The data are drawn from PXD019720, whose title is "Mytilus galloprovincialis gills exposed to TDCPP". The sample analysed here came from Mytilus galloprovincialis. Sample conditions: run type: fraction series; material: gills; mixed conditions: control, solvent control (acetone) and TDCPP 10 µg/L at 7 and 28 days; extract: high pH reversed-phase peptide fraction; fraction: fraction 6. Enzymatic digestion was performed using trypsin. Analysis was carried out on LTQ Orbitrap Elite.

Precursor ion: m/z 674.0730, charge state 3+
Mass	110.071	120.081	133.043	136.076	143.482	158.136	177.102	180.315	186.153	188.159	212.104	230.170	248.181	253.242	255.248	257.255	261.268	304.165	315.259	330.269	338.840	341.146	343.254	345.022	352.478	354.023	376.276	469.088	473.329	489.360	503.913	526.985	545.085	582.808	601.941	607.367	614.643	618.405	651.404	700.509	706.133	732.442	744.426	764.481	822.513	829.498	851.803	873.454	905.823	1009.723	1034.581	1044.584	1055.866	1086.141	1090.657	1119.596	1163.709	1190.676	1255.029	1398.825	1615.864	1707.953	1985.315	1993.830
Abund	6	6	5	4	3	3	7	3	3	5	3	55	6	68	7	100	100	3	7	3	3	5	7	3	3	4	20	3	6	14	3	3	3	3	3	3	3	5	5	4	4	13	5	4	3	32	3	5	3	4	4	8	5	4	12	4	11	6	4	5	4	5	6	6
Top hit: (+229.16)-IK(+229.16)FENTPNELK(+229.16) - 99%
Theoretical neutral mass: 2019.1973 Da
Precursor error: -0.1 ppm
Bonds covered: 9 of 10
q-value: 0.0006
Measured neutral mass: 2019.197 Da
Peak identities:
  120.081 Imm-F
  230.170 cleaved tag
  315.259 a1
  343.254 b1
  376.276 y1
  489.360 y2
  618.405 y3
  700.509 b2
  732.442 y4
  829.498 y5
  1044.584 y7
  1090.657 b5